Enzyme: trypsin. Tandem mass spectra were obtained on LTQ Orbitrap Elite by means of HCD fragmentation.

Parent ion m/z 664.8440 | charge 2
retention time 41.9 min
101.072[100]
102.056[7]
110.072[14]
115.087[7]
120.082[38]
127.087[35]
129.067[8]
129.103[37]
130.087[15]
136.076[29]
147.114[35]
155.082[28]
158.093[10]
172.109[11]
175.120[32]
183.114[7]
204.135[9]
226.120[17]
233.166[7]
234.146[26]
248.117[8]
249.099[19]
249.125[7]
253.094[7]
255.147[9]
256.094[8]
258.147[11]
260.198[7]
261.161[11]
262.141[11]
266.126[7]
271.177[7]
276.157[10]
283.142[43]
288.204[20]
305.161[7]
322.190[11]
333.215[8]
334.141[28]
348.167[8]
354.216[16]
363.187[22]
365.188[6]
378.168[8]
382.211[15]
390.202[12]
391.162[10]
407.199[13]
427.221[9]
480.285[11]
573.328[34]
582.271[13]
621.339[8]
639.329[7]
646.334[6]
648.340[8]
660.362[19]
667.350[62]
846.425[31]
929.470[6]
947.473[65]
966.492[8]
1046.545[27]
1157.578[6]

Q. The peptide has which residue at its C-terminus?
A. Lysine (K).

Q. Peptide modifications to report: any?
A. No, none to report.

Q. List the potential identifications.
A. GPQVTGESPITDK
Certainty: firm
Competing matches: none

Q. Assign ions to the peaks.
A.
mz,ion
147.114,y1
262.141,y2
363.187,y3
573.328,y5
660.362,y6
846.425,y8
947.473,y9
1046.545,y10
155.082,b2
283.142,b3
382.211,b4
966.492,b10
129.103,y1-18
130.087,y1-17
929.470,y9-18
1157.578,y11-17
365.188,b4-17
127.087,a2
255.147,a3
354.216,a4
258.147,int. VTG
427.221,int. ESPI
101.072,immonium Q
102.056,immonium E

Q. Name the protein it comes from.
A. 6-phosphogluconate dehydrogenase, decarboxylating (DOR14, O13287), residues 331 to 343 (not unique: other genes encoding it, 1).

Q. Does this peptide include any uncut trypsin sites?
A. Missed cleavages: none.